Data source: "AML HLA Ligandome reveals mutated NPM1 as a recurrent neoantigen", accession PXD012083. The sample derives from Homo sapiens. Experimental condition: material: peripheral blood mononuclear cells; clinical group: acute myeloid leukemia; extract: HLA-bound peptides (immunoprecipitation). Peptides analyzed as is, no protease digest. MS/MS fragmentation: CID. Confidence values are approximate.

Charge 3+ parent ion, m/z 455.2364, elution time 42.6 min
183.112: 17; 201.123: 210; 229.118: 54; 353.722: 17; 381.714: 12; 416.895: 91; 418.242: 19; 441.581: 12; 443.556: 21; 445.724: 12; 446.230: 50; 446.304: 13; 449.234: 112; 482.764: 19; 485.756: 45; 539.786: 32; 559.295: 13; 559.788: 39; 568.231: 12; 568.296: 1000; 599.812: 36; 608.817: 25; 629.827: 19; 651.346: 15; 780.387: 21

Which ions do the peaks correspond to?
201.123  a2
229.118  b2
353.722  y5^2
416.895  y10^3
418.242  y6^2
449.234  precursor-H2O^3
482.764  y7^2
539.786  y8^2
559.295  y9-H2O^2
559.788  y9-NH3^2
568.296  y9^2
599.812  b10^2

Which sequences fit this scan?
* DLGNEERKQKF: very high